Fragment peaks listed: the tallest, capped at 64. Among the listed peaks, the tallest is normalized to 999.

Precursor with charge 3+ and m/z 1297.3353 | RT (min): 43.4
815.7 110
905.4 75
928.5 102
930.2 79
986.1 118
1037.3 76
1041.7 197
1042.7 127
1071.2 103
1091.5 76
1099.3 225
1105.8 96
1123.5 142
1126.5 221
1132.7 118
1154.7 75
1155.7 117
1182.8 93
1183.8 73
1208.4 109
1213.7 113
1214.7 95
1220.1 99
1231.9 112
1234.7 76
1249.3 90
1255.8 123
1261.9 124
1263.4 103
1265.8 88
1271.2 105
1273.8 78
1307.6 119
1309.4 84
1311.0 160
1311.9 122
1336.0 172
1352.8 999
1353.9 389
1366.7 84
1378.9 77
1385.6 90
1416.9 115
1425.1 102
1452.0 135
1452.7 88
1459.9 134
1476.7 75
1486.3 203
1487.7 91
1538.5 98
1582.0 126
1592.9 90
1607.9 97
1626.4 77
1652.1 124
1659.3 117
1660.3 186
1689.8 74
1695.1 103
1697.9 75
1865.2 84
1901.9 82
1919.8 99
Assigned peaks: y8 = 928.5, y9 = 1041.7, y9 isotope = 1042.7, y10 = 1154.7, b22^2 = 1155.7, y21^2 = 1208.4, b23^2 = 1220.1, y22-H2O^2 = 1234.7, y11 = 1255.8, b13 = 1307.6, b25-H2O^2 = 1309.4, y12 = 1352.8, y12 isotope = 1353.9, y13 = 1452.0, b29^2 = 1538.5, y28^2 = 1582.0, b17 = 1689.8, y15 = 1695.1
Hits:
1. IIAAGAC(cam)AIDM(ox)GFPAITETYINEVPTLLLNQPDLTK | 0.90
Modified residues: carbamidomethylation on C7 and oxidation on M11
Elemental formula: C174H281N41O55S2
Intensity explained: 38%
Observed mass: 3888.984 Da

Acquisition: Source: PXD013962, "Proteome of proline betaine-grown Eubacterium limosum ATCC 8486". Sample organism: Eubacterium limosum. The sample: strain: ATCC 8486; material: cells; medium: defined medium with 50 mM proline betaine; treatment: growth substrate proline betaine. For digestion, trypsin was used. MS instrument: Orbitrap Fusion. Fragment masses are of low resolution, good to about 0.5 m/z.